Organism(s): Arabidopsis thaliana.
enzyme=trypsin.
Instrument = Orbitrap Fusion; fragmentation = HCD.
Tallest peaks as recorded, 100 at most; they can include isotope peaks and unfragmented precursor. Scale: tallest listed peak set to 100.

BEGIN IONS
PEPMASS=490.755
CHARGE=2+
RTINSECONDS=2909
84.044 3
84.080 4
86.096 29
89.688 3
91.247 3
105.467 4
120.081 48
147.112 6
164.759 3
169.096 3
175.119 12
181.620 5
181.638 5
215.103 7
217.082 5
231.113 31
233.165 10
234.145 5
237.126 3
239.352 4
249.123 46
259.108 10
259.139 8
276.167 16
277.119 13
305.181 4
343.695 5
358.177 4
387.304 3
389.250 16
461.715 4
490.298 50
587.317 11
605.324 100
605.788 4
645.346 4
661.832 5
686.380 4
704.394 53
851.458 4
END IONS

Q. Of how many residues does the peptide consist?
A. The peptide has 8 residues.

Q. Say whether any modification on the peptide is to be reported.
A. No, none to report.

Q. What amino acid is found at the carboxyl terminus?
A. Arginine (R).

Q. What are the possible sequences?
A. EFVDTITR (99%)

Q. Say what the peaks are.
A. y5 = 605.324 | y6 = 704.394 | Imm-F = 120.081 | a2 = 249.123 | Imm-L/I = 86.096 | y2 = 276.167 | y3 = 389.250 | b2 = 277.119 | y1 = 175.119 | y5-18 = 587.317 | b2-18 = 259.108 | y2-17 = 259.139 | internal VD = 215.103 | internal DT = 217.082 | y6-18(2+) = 343.695 | y7 = 851.458 | y6-18 = 686.380 | b3-18 = 358.177 | Imm-E-18 = 84.044

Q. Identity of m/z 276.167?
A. Peak at m/z 276.167, assigned y2: the last 2 residues (TR), charge 1+.

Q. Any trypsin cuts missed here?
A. Missed sites: 0.

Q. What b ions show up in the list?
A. b2.

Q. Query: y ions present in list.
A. y1, y2, y3, y5, y6 and y7.